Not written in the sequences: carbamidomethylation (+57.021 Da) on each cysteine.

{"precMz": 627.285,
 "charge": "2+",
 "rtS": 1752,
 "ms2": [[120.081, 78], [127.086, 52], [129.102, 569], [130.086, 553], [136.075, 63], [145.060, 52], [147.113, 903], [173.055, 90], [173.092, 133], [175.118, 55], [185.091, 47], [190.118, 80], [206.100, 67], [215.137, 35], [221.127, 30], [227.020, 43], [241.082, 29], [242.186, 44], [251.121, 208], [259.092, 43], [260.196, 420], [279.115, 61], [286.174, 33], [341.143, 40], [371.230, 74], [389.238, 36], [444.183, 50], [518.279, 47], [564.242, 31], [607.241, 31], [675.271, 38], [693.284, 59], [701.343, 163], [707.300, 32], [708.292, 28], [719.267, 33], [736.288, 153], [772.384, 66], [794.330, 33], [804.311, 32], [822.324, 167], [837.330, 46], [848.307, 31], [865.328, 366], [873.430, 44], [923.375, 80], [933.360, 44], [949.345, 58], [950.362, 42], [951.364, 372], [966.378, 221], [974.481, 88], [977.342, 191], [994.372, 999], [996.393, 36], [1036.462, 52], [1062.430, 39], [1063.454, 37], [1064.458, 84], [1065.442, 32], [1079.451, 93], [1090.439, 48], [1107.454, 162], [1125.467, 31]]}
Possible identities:
1) (carb)-EDRYEEEIK, probability 0.85
Modified residues: carbamylation on the N-terminus | Calculated mass: 1252.5572 Da | Bonds covered: 7 of 8 | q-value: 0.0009 | From protein: Tropomyosin alpha-1 chain (TPM1, P09493) | Location: 218-226 | Taxon: Homo sapiens | Measured neutral mass: 1252.555 Da | Order taken from the database: D2-R3
What each peak is: 129.102: y(1)-H2O | 130.086: y(1)-NH3 | 136.075: immonium Y | 145.060: a(1) | 147.113: y(1) | 173.055: b(1) | 241.082: internal-EE-H2O | 242.186: y(2)-H2O | 259.092: internal-EE | 260.196: y(2) | 371.230: y(3)-H2O | 389.238: y(3) | 444.183: b(3) | 518.279: y(4) | 564.242: internal-DRYE | 607.241: b(4) | 708.292: a(5) | 719.267: b(5)-NH3 | 736.288: b(5) | 837.330: a(6) | 848.307: b(6)-NH3 | 865.328: b(6) | 966.378: a(7) | 977.342: b(7)-NH3 | 994.372: b(7) | 1090.439: b(8)-NH3 | 1107.454: b(8)

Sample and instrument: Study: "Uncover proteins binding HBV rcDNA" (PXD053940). The sample comes from Homo sapiens. Host proteins taking part in repair of hepatitis B virus relaxed circular DNA into cccDNA were sought with an in vitro repair system. Streptavidin beads carrying biotinylated HBV rcDNA, or beads without rcDNA as control, were incubated with HepG2-NTCP-K7 cell extract, and the bound proteins were identified by mass spectrometry. The enzyme used for digestion was trypsin. MS instrument: Orbitrap Exploris 480 | fragmentation: HCD.